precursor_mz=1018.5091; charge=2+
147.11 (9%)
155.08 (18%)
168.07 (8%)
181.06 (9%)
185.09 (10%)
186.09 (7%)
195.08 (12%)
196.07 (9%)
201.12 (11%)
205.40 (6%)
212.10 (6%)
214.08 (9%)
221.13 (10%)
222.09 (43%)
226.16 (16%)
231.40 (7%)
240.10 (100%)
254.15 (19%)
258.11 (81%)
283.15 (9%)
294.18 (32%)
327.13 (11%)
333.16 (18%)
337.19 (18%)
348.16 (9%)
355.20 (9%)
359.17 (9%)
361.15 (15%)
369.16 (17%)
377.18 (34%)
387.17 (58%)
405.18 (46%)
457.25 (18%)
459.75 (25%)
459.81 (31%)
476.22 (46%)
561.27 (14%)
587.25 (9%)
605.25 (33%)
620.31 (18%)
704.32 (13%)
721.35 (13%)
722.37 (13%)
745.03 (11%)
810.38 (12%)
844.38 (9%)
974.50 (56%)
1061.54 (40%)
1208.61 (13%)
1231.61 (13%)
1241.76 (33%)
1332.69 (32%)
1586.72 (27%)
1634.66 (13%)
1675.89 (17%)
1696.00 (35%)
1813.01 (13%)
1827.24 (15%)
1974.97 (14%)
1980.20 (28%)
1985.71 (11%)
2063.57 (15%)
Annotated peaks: 147.11 -> y1 +K, 294.18 -> y2 +F, 457.25 -> y3 +Y, 620.31 -> y4 +Y, 721.35 -> y5 +T, 974.50 -> y8 +PGV, 1061.54 -> y9 +S, 1332.69 -> y12 +TGL, 258.11 -> b2 +(ac)-NT, 405.18 -> b3 +F, 476.22 -> b4 +A, 605.25 -> b5 +E, 704.32 -> b6 +V, 240.10 -> b2-H2O, 387.17 -> b3-H2O, 587.25 -> b5-H2O, 844.38 -> b8-H2O, 377.18 -> a3, 155.08 -> int. PG, 185.09 -> int. SP, 201.12 -> int. VT, 254.15 -> int. PGV, 327.13 -> int. YY, 348.16 -> int. FAE, 355.20 -> int. GLSP
Interpretation: (ac)-NTFAEVTGLSPGVTYYFK, very high, 99%
Monoisotopic mass: 2034.9939 Da
Bond coverage: 12 of 17
Taxon: Homo sapiens

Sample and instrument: Species: Homo sapiens. Digestion of the proteins employed trypsin. The fragments were produced by HCD.